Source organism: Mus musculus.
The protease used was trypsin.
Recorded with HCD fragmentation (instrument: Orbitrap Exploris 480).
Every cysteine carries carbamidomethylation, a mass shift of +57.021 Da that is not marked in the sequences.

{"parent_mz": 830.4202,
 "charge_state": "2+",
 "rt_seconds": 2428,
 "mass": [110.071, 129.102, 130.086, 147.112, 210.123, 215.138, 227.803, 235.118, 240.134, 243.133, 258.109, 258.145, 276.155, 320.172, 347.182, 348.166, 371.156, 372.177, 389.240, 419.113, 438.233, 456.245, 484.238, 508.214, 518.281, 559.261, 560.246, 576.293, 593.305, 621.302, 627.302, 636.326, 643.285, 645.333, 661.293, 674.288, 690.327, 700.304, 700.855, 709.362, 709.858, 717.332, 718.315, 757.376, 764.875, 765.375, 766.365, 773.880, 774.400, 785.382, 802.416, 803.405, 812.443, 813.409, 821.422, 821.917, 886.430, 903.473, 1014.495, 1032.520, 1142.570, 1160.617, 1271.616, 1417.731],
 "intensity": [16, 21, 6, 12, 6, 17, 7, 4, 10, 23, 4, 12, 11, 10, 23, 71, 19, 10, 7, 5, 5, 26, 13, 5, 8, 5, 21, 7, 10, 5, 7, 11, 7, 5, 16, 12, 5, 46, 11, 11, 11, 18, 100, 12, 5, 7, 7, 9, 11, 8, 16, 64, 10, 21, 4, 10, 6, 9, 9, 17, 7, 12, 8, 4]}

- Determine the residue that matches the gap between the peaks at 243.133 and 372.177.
  The step is 129.044; glutamate (E) has residue mass 129.043 and matches it.

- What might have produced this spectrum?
  IEEQKEEQKELEK, 0.99

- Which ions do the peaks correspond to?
  129.10 y1-H2O; 130.09 y1-NH3; 147.11 y1; 215.14 a2; 243.13 b2; 258.15 y2-H2O; 276.16 y2; 372.18 b3; 389.24 y3; 518.28 y4; 627.30 b10-H2O++; 636.33 y10-NH3++; 700.86 y11-NH3++; 709.36 y11++; 709.86 y11++ iso1; 757.38 b6; 764.88 y12-H2O++; 765.38 y12-NH3++; 773.88 y12++; 821.42 precursor-H2O++; 821.92 precursor-NH3++; 886.43 b7; 903.47 y7; 1014.50 y8-H2O; 1032.52 y8; 1142.57 b9; 1160.62 y9; 1271.62 b10; 1417.73 y11

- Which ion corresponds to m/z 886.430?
  It is b7 at m/z 886.430: the first 7 residues (IEEQKEE), charge 1+.

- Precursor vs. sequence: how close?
  Calculated m/z 830.4254 implies an error of -6.3 ppm.

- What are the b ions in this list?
  b2, b3, b6, b7, b9 and b10.

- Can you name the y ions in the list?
  y1, y2, y3, y4, y7, y8, y9, y11 and y12.